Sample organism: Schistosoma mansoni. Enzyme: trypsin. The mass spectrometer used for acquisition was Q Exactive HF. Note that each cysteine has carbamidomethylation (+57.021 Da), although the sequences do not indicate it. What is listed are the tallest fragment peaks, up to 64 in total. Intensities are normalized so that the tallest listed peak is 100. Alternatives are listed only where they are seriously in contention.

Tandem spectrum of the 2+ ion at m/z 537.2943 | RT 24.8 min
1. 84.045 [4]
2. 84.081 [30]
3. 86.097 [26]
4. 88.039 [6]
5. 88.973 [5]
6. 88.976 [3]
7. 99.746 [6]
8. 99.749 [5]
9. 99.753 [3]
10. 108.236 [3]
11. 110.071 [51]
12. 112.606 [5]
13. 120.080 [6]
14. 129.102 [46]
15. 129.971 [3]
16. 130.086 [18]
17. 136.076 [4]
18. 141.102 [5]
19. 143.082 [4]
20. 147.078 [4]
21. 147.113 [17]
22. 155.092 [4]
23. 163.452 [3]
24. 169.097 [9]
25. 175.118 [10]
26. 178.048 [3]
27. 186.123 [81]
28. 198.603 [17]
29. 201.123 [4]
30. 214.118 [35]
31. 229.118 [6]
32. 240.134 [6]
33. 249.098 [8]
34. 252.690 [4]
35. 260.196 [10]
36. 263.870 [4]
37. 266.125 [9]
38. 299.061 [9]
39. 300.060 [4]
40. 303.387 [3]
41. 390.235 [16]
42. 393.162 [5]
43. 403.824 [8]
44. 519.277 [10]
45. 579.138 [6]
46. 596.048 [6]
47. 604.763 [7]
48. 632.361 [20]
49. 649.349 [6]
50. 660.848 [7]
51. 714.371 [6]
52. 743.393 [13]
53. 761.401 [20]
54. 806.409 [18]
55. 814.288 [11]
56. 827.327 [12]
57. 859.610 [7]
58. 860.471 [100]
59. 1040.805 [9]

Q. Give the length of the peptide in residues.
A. 9 residues.

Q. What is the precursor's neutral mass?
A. Result 1072.574 Da; calc: (m/z − 1.00728) × 2.

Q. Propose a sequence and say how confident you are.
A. NVVELEKDK
Assignment confidence: 99%

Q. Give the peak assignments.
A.
84.045	imm(E-H2O)
84.081	imm(K-NH3)
86.097	imm(L/I)
88.039	imm(D)
129.102	y(1)-H2O
130.086	y(1)-NH3
147.113	y(1)
186.123	a(2)
201.123	internal VE-CO
214.118	b(2)
229.118	internal VE
390.235	y(3)
519.277	y(4)
632.361	y(5)
743.393	y(6)-H2O
761.401	y(6)
860.471	y(7)